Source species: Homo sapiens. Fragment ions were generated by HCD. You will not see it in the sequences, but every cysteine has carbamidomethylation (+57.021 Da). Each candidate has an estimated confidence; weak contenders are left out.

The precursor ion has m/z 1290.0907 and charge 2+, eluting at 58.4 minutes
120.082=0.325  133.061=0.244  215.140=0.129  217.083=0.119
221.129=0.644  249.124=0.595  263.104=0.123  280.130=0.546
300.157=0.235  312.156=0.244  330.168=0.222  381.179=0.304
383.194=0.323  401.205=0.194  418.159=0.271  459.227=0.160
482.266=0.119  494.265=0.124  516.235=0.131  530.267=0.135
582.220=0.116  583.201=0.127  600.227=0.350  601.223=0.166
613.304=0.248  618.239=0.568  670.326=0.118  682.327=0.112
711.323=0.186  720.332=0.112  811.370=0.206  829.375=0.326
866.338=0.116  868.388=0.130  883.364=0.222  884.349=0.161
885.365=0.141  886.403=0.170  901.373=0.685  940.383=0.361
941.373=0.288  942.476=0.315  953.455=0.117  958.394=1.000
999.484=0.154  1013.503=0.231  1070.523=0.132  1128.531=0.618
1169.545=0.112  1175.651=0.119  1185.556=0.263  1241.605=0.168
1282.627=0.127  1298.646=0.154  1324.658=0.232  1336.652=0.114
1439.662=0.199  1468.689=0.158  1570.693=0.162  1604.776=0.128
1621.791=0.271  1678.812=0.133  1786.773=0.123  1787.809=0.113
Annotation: 133.061 [y1]; 280.130 [y2]; 381.179 [y3]; 494.265 [y4]; 1621.791 [y15]; 1678.812 [y16]; 618.239 [b6]; 901.373 [b8]; 958.394 [b9]; 1439.662 [b14]; 1570.693 [b15]; 1786.773 [b17]; 263.104 [y2-17]; 600.227 [b6-18]; 883.364 [b8-18]; 884.349 [b8-17]; 940.383 [b9-18]; 941.373 [b9-17]; 215.140 [internal-LT]; 217.083 [internal-SE]; 221.129 [internal-TF-28]; 249.124 [internal-TF]; 300.157 [internal-IAD]; 312.156 [internal-SEI-18]; 330.168 [internal-SEI]; 401.205 [internal-SEIA]; 418.159 [internal-TSND]; 482.266 [internal-PPSSL]; 613.304 [internal-PPSSLM]; 120.082 [F immonium]
Putative peptide: EATSNDPWGPPSSLMSEIADLTFN (probable)
Mods: none
Error: +5.2 ppm
Matched intensity: 60%
Protein match: Epsin-3 (EPN3, Q9H201)
Location: 26-49
Taxon: Homo sapiens